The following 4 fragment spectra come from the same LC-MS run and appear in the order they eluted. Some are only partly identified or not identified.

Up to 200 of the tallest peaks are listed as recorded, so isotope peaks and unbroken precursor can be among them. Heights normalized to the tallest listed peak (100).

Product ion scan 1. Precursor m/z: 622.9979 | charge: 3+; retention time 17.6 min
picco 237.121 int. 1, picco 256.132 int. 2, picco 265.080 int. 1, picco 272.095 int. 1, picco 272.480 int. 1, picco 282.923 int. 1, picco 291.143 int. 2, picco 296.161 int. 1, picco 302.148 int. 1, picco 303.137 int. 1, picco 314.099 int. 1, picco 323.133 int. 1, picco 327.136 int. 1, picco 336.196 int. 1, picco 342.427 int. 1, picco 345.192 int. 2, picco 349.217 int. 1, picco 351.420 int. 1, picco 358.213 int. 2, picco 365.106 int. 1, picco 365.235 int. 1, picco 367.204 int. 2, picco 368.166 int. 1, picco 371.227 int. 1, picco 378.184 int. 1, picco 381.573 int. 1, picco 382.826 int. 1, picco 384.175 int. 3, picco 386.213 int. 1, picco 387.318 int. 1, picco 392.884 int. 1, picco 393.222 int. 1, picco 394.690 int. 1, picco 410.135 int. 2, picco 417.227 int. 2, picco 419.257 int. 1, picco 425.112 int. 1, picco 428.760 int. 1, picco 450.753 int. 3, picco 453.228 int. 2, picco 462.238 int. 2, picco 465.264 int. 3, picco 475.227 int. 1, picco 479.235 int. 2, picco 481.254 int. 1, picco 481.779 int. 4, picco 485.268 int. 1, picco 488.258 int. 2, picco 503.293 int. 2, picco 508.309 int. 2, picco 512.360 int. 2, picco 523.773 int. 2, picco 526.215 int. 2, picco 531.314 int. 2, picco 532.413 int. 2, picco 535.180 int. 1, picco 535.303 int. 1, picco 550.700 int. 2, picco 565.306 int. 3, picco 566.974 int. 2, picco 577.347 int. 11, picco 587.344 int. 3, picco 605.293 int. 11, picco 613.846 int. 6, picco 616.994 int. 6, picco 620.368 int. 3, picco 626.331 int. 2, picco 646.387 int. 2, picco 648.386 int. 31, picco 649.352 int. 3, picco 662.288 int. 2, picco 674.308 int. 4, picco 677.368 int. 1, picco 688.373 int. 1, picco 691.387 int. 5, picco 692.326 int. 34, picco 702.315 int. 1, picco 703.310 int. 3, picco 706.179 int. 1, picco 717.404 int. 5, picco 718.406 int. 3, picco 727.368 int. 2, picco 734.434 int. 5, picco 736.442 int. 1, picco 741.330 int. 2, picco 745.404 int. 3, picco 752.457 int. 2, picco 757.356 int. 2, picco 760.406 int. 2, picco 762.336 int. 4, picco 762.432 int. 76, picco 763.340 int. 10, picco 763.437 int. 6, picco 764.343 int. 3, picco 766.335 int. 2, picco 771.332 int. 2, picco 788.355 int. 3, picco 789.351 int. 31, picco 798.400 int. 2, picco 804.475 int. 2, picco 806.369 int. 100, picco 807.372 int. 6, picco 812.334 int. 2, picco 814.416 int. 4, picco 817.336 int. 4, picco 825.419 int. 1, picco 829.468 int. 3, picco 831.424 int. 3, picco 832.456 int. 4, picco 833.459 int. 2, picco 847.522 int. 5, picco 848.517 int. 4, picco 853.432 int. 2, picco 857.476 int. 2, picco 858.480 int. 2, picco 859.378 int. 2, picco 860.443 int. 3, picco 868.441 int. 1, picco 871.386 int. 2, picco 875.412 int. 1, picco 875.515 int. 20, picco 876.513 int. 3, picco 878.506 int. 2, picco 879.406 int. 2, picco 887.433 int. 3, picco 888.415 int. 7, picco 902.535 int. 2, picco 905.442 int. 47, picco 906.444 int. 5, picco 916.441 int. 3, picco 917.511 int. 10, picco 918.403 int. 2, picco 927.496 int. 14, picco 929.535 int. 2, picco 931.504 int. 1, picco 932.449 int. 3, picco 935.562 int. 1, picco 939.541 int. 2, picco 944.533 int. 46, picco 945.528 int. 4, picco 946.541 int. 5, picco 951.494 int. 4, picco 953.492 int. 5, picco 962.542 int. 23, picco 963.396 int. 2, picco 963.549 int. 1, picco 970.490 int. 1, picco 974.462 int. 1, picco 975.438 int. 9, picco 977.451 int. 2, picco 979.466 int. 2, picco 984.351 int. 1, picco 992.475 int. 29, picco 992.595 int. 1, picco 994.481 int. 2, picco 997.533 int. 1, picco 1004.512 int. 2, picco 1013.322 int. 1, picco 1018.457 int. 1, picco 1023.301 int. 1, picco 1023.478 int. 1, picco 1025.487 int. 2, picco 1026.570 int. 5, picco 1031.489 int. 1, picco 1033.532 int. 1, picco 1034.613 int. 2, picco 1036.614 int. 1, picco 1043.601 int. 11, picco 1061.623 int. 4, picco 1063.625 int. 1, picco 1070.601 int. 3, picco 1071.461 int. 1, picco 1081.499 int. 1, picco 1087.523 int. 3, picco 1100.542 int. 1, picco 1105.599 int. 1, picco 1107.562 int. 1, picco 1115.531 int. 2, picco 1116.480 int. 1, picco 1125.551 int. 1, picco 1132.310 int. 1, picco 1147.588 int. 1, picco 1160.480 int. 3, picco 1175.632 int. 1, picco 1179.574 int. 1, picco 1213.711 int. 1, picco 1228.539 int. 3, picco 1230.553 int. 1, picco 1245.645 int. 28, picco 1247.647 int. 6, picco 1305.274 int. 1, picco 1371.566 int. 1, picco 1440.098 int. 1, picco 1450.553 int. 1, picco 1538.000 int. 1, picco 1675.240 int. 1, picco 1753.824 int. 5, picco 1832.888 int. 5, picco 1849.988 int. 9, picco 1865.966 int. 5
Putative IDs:
1) LAAHALANLSVNSENQSK [very likely]
Bonds covered: 9 of 17; Stretches of unproven order: L1-H4, A5-L6, E14-K18
Assignments: y5 (605.293), y6 +S (692.326), y7 +N (806.369), y8 +V (905.442), y8 2+ (453.228), y9 +S (992.475), b4 (393.222), b6 +AL (577.347), b7 +A (648.386), b8 +N (762.432), b9 +L (875.515), b10 +S (962.542), b10 2+ (481.779), b11 +V (1061.623), b11 2+ (531.314), y6-H2O (674.308), y7-H2O (788.355), y7-NH3 (789.351), y7-H2O 2+ (394.690), y8-H2O (887.433), y8-NH3 (888.415), y9-H2O (974.462), y9-NH3 (975.438), y17-H2O 2+ (868.441), b8-NH3 (745.404), b9-NH3 (858.480), b10-H2O (944.533), b11-H2O (1043.601), a4 (365.235), a8 (734.434), a9 (847.522), precursor-H2O 3+ (616.994), b8 iso1 (763.437), y7 iso1 (807.372), b9 iso1 (876.513), y8 iso1 (906.444), b10-H2O iso1 (945.528), b10 iso1 (963.549)

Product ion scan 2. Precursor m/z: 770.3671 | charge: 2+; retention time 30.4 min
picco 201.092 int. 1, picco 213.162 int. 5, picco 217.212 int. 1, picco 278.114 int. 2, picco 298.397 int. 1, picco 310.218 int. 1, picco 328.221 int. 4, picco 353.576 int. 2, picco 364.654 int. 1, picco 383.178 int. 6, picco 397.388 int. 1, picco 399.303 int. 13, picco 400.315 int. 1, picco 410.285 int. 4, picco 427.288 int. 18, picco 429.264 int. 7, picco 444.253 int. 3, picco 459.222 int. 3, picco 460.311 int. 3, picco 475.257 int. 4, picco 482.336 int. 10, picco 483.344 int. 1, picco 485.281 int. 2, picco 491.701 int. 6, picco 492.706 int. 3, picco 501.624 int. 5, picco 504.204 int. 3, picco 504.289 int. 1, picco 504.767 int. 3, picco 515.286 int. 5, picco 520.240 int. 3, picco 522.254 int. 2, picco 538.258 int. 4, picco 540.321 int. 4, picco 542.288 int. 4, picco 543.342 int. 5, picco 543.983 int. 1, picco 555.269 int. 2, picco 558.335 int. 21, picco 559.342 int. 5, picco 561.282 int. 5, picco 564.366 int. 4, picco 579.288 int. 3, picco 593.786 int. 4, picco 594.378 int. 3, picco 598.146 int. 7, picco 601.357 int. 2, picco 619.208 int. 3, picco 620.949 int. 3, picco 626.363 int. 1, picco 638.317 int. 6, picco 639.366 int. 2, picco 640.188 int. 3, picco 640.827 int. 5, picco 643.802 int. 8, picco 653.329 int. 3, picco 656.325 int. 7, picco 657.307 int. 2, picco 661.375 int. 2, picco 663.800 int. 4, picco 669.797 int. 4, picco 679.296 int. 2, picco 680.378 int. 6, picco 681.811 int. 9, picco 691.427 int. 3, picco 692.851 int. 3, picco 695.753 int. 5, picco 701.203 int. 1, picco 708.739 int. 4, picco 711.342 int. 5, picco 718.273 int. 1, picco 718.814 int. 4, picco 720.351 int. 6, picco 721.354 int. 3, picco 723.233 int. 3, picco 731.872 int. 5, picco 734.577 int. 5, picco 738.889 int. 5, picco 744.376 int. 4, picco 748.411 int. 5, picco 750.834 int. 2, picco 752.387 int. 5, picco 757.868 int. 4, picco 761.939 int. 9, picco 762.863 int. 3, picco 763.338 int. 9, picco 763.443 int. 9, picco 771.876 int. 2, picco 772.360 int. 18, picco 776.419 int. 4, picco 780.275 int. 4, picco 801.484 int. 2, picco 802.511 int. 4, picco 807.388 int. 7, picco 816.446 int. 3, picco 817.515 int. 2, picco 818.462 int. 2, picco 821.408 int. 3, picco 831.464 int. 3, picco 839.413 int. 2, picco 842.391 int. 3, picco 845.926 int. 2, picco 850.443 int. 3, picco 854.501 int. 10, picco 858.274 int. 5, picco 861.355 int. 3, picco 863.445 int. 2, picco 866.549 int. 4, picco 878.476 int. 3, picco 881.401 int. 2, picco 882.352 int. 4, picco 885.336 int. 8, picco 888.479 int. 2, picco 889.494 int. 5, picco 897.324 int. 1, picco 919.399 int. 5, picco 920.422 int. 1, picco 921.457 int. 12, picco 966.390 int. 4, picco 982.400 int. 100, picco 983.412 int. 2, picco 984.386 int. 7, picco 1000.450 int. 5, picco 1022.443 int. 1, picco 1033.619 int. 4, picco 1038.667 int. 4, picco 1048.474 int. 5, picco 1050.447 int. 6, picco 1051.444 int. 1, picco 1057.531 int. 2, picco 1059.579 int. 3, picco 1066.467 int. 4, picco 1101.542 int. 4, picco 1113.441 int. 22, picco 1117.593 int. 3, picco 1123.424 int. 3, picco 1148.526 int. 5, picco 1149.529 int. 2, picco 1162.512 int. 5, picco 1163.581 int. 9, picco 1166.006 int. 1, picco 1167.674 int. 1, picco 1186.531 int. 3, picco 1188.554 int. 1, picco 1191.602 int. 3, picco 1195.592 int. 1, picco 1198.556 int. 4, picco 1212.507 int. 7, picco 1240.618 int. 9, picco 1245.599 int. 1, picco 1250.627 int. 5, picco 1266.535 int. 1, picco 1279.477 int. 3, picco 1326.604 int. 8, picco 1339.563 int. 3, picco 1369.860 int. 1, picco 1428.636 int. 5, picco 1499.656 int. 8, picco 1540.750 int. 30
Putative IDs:
1) LTLVMPDTM(+15.99)SMER [toss-up]
2) LTLVMPDTMSM(+15.99)ER [toss-up]
Positional isomers that this scan does not fully resolve.
Assignments (first sequence): y7 (885.336), y8 +P (982.400), y8 2+ (491.701), y9 +M (1113.441), y10 +V (1212.507), b3 +LTL (328.221), b4 +V (427.288), b5 +M (558.335), b3-H2O (310.218), b5-H2O (540.321), b7-H2O (752.387), b5 iso1 (559.342), y8 iso1 (983.412)

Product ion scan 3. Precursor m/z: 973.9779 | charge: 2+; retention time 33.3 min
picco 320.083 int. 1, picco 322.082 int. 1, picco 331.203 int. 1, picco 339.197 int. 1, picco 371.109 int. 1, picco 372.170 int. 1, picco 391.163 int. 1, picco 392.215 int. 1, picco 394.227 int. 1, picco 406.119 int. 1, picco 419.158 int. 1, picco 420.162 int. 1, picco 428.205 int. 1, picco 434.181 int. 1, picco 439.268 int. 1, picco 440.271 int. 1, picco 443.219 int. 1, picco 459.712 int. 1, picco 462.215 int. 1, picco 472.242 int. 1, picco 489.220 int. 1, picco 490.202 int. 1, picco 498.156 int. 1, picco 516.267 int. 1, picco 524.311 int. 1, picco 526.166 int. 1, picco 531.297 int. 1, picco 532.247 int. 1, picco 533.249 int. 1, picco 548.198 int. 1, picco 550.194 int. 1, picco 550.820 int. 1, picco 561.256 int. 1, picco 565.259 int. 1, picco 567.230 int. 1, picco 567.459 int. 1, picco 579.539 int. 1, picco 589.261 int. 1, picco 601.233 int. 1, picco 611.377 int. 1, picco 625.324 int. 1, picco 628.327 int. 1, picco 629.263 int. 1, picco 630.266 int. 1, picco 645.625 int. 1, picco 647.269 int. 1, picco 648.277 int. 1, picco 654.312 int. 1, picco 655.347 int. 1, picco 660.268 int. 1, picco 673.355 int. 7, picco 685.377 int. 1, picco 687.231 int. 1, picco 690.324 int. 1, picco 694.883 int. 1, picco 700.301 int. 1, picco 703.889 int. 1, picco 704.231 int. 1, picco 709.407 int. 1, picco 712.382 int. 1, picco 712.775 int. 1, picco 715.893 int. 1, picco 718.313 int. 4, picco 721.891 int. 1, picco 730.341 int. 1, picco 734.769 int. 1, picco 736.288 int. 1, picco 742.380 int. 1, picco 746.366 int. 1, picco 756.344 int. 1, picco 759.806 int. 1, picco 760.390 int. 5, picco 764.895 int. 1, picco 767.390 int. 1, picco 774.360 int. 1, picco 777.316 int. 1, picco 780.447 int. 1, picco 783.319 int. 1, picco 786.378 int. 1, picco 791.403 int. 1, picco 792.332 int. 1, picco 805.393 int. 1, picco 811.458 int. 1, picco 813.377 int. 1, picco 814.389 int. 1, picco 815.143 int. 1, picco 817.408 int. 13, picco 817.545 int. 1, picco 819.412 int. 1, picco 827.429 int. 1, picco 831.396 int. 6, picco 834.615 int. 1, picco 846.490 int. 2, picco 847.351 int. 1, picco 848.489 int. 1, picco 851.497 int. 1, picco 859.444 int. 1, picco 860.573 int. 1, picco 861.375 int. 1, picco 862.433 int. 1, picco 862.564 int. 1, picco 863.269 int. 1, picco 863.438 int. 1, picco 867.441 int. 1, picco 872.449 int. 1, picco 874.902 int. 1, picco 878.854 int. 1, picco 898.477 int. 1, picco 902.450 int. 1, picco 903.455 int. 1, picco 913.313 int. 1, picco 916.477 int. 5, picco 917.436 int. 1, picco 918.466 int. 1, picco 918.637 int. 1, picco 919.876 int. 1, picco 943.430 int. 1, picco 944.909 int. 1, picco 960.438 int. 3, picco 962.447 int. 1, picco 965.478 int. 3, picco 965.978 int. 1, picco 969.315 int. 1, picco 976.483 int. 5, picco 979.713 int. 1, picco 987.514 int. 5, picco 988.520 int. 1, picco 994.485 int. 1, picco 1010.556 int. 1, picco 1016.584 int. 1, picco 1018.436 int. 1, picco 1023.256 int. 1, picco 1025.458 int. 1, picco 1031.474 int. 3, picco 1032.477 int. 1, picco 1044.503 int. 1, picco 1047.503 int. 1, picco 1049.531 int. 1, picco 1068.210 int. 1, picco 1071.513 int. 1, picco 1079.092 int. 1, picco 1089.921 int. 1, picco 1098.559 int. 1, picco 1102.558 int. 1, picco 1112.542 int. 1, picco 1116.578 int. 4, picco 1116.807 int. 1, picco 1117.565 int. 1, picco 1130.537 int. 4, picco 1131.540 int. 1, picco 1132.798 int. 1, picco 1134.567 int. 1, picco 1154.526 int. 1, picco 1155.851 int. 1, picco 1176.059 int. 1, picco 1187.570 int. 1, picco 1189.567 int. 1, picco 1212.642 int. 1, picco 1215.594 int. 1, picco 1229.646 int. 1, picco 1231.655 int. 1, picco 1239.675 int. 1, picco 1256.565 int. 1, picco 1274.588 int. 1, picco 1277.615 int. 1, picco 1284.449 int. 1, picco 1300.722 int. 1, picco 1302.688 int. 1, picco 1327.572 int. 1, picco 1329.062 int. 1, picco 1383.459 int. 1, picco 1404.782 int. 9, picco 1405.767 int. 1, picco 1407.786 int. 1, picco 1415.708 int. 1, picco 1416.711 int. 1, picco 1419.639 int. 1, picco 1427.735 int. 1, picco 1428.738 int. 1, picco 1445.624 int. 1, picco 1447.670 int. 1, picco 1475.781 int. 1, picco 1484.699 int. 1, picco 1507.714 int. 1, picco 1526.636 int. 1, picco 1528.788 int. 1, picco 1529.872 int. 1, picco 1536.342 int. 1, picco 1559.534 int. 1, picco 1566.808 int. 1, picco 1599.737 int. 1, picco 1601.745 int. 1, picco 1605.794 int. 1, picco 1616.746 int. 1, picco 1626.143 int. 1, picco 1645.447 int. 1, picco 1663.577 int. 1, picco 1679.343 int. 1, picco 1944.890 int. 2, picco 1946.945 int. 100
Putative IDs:
1) GM(+15.99)DVLDAIEAVGSPSGTPSK [very likely]
Bonds covered: 11 of 19; Organism: Phytophthora nicotianae; Stretches of unproven order: G1-V4, P14-T17, P18-K20
Assignments: y3 +PSK (331.203), y7 (673.355), y8 +S (760.390), y9 +G (817.408), y10 +V (916.477), y11 +A (987.514), y13 +IE (1229.646), y15 +DA (1415.708), y16 +L (1528.788), y16 2+ (764.895), b4 (419.158), b5 +L (532.247), b6 +D (647.269), b7 +A (718.313), b8 +I (831.396), b9 +E (960.438), b10 +A (1031.474), b11 +V (1130.537), b12 +G (1187.570), b13 +S (1274.588), b17 (1616.746), y5-NH3 (472.242), y7-H2O (655.347), y8-H2O (742.380), b6-H2O (629.263), b7-CH4SO (654.312), b7-H2O (700.301), b8-H2O (813.377), b11-H2O (1112.542), precursor (1946.945), int. DVLD (443.219), b4 iso1 (420.162), b5 iso1 (533.249), b6-H2O iso1 (630.266), b6 iso1 (648.277), y11 iso1 (988.520), b10 iso1 (1032.477), b11 iso1 (1131.540), y15 iso1 (1416.711)

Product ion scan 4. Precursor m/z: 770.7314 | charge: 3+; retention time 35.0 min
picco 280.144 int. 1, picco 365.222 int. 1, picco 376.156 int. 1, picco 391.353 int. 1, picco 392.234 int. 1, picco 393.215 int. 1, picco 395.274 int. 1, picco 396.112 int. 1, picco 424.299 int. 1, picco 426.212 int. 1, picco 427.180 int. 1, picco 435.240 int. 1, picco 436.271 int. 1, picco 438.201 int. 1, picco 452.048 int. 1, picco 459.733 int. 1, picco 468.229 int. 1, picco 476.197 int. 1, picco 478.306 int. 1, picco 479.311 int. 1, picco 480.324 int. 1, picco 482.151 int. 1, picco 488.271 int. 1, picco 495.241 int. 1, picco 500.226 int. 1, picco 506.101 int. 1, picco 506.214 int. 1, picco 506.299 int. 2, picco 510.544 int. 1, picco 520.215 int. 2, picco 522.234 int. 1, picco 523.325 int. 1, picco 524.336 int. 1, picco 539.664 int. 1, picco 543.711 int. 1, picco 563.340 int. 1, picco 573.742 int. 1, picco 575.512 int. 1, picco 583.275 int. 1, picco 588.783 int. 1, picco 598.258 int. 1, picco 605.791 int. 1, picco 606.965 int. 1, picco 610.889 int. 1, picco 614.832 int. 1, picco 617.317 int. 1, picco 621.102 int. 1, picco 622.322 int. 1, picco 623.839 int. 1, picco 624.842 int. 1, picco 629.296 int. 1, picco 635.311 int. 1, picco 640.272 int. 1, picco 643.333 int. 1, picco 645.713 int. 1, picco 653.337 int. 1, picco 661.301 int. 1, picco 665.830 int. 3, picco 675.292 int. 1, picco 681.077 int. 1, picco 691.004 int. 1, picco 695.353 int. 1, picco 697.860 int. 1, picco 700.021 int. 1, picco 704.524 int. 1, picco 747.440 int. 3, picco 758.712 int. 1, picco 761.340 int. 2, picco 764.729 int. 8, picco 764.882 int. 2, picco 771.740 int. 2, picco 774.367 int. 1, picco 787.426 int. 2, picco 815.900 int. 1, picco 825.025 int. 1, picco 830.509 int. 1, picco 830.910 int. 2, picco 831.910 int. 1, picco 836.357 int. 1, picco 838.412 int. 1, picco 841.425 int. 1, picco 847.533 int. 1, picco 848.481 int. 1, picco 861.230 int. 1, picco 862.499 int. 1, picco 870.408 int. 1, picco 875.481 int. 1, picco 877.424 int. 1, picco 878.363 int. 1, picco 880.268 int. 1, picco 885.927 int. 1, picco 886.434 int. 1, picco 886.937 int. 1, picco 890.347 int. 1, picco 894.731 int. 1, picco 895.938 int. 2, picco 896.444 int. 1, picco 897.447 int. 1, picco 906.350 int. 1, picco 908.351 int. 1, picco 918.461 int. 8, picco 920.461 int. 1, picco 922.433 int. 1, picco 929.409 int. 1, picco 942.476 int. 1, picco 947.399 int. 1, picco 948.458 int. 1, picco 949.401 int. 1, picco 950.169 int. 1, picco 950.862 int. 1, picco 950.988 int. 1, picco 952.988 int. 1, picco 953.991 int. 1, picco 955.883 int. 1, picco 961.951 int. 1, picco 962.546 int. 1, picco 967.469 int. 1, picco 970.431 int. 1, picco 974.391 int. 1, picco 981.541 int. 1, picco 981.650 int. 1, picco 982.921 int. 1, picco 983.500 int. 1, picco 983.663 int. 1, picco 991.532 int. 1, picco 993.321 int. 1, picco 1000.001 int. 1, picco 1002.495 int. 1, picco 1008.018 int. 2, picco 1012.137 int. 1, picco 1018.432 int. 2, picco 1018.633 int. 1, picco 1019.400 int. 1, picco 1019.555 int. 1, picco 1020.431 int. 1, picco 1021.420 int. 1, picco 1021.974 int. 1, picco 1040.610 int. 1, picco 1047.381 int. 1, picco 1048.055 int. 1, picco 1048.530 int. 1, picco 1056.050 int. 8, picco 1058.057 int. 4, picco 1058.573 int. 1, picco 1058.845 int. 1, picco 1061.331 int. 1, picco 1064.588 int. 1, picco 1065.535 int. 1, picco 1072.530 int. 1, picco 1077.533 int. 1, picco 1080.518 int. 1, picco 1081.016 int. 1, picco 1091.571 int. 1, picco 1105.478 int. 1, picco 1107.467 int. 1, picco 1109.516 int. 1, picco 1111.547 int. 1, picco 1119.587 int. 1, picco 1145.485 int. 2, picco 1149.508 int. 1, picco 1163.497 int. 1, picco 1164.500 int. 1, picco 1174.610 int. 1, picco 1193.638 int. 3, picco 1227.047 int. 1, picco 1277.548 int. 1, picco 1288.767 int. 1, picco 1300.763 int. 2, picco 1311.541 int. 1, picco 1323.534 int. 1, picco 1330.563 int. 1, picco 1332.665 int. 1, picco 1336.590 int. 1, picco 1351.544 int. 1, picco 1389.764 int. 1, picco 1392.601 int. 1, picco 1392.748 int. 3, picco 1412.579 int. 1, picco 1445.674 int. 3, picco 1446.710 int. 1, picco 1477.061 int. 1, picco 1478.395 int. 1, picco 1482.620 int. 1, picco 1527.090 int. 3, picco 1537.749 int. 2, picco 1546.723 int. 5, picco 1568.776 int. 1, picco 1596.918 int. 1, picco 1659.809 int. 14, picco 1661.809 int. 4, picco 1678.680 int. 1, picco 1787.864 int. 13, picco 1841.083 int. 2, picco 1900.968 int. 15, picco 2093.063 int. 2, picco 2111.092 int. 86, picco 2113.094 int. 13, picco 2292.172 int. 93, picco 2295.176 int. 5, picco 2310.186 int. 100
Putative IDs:
1) QAPILQLTDGHAFPESMDIVK [very likely]
Bonds covered: 11 of 20; Stretches of unproven order: P3-I4, G10-H11, P14-K21
Assignments: y8 (918.461), y8 2+ (459.733), y9 +F (1065.535), y12 2+ +GHA (665.830), y13 +D (1445.674), y14 +T (1546.723), y15 +L (1659.809), y16 +Q (1787.864), y17 +L (1900.968), y17 2+ (950.988), y19 +PI (2111.092), y19 2+ (1056.050), y20 2+ +A (1091.571), b5 (523.325), b11 (1174.610), b13 +AF (1392.748), y16-NH3 2+ (885.927), y17-NH3 2+ (942.476), y19-H2O (2093.063), b4-H2O (392.234), b4-NH3 (393.215), b5-NH3 (506.299), b7-NH3 (747.440), b8-NH3 (848.481), b9-H2O (962.546), b10-H2O (1019.555), b12-NH3 2+ (614.832), b18-H2O 2+ (967.469), precursor-H2O 3+ (764.729), precursor (2310.186)

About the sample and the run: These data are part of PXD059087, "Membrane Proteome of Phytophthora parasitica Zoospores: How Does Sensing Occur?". The sample originates from Phytophthora nicotianae. Sample conditions: material: zoospore flagella membrane fraction; time: zoospore stage; medium: V8 liquid medium, then 2% water agar for 7 days, zoospores released in water; extract: membrane-enriched (Mem-PER), SDS-PAGE gel band in-gel tryptic digest. Proteins were proteolysed with trypsin. Instrument: timsTOF Pro.